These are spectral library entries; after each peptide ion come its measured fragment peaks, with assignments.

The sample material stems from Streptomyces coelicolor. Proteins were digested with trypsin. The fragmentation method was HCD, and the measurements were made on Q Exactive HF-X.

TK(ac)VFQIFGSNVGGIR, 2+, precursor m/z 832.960
101.071/43(imm Q) 110.072/35 119.082/56
120.081/98(imm F) 126.091/673(imm K(ac)-NH3) 129.102/38
136.075/35 159.091/89 175.119/121(y1)
199.108/36 228.134/92(int GGI) 237.122/75
254.149/39(b2-H2O) 270.180/56(int K(ac)V) 272.160/1000(b2)
276.134/68(int FQ) 298.175/48 343.235/50(a3)
353.218/56(b3-H2O) 371.228/529(b3) 375.201/72(int VFQ)
402.246/92(y4) 489.256/57 518.296/65(b4)
604.281/36 615.358/47(y6) 646.354/46(b5)
702.388/74(y7) 759.412/365(y8) 790.425/37
864.439/56 865.439/77 906.478/646(y9)
978.519/61 1019.562/307(y10) 1130.602/55(y11-NH3)
1147.621/235(y11) 1294.689/361(y12) 1377.710/42(b13)
1393.758/211(y13)
P(correct): 0.99